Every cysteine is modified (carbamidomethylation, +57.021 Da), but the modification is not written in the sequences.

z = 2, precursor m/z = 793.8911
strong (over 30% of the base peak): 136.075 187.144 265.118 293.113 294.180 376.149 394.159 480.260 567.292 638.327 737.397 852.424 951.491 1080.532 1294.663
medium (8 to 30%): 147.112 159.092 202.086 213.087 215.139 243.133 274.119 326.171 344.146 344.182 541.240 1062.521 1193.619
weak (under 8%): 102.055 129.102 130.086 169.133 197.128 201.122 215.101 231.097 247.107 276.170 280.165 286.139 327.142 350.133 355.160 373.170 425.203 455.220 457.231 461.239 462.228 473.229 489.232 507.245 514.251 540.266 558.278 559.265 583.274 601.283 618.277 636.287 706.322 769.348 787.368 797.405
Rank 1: YETLEVDVASWFK, 0.99
Mods: none; Theoretical neutral mass: 1585.7664 Da; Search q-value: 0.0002; Measured neutral mass: 1585.768 Da; Stretches of unproven order: Y1-E2
Peak identities: 147.112 = y1 | 294.180 = y2 | 480.260 = y3 | 567.292 = y4 | 638.327 = y5 | 737.397 = y6 | 852.424 = y7 | 951.491 = y8 | 1080.532 = y9 | 1193.619 = y10 | 1294.663 = y11 | 293.113 = b2 | 394.159 = b3 | 507.245 = b4 | 636.287 = b5 | 129.102 = y1-H2O | 130.086 = y1-NH3 | 276.170 = y2-H2O | 1062.521 = y9-H2O | 376.149 = b3-H2O | 489.232 = b4-H2O | 618.277 = b5-H2O | 265.118 = a2 | 187.144 = internal TL-CO | 197.128 = internal TL-H2O | 213.087 = internal ET-H2O | 215.101 = internal VD | 215.139 = internal TL | 231.097 = internal ET | 243.133 = internal LE | 274.119 = internal SW | 286.139 = internal DVA | 326.171 = internal ETL-H2O | 344.146 = internal EVD | 344.182 = internal ETL | 373.170 = internal DVAS | 457.231 = internal LEVD | 102.055 = E immonium | 136.075 = Y immonium | 159.092 = W immonium

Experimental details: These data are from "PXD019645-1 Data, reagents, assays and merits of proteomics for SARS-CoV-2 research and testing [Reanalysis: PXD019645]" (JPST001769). Proteins were proteolysed with trypsin. The mass spectrometer was Orbitrap Fusion Lumos.